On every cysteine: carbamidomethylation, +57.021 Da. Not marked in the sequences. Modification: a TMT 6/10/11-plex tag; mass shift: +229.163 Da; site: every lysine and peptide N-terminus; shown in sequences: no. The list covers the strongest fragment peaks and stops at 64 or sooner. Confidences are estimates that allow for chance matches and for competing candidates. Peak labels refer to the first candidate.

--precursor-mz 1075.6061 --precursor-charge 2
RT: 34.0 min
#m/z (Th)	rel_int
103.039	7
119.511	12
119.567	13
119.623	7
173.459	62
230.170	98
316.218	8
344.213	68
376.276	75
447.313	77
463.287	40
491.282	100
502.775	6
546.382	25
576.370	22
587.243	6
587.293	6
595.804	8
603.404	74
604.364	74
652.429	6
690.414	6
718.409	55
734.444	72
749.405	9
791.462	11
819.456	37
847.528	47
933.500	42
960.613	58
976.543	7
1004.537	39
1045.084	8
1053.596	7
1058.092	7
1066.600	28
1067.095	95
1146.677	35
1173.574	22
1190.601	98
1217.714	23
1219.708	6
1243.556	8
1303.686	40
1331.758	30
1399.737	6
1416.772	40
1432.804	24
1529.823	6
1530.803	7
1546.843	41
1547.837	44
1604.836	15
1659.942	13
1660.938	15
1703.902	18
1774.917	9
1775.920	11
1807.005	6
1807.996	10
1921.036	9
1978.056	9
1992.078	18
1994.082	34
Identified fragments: 376.28 = y1, 447.31 = y2, 546.38 = y3, 603.40 = y4, 734.44 = y5, 847.53 = y6, 960.61 = y7, 1146.68 = y9, 1217.71 = y10, 1331.76 = y11, 1432.80 = y12, 1546.84 = y13, 1659.94 = y14, 1807.01 = y15, 344.21 = b1, 491.28 = b2, 604.36 = b3, 718.41 = b4, 819.46 = b5, 933.50 = b6, 1004.54 = b7, 1190.60 = b9, 1303.69 = b10, 1416.77 = b11, 1604.84 = b13, 1703.90 = b14, 1173.57 = b9-NH3, 1399.74 = b11-NH3, 316.22 = a1, 463.29 = a2, 576.37 = a3, 690.41 = a4, 791.46 = a5, 976.54 = a7, 1066.60 = precursor-H2O^2+, 1067.10 = precursor-NH3^2+, 230.17 = tag ion, 1547.84 = y13 isotope, 1660.94 = y14 isotope, 1808.00 = y15 isotope
Candidate: NFINTNAADIIMGVAK
Confidence: 0.99
Mods: only the fixed ones
Chemical formula: C90[13C]8H162N22[15N]2O27S
Precursor mass error: +0.3 ppm
Bonds covered: 14 of 15
Neutral mass: 2149.198 Da
Order not fixed by the main ion series: A8-D9

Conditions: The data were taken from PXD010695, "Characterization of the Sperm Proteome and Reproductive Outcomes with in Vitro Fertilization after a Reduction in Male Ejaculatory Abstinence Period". The sample originates from Homo sapiens. The sample: material: sperm from semen; clinical group: normal. The sample was digested using trypsin. Instrument = Orbitrap Fusion; fragmentation = HCD.